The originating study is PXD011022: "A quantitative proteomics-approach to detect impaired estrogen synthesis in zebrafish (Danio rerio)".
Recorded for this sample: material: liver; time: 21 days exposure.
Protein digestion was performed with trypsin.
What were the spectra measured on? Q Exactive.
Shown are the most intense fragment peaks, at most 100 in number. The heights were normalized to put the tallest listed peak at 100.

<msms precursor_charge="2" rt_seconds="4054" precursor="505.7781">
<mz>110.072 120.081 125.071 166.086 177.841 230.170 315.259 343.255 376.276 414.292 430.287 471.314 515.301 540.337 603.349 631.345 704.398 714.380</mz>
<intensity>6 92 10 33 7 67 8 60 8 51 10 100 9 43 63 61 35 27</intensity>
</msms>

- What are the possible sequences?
  * [+229.1629]-LAGC[+57.0215]TIF (prob. 98%)

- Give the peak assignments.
  120.08 → imm. F
166.09 → y1
230.17 → tag ion
315.26 → a1
343.26 → b1
414.29 → b2
471.31 → b3
603.35 → a4
631.35 → b4
714.38 → b5-18

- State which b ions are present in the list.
  b1, b2, b3 and b4.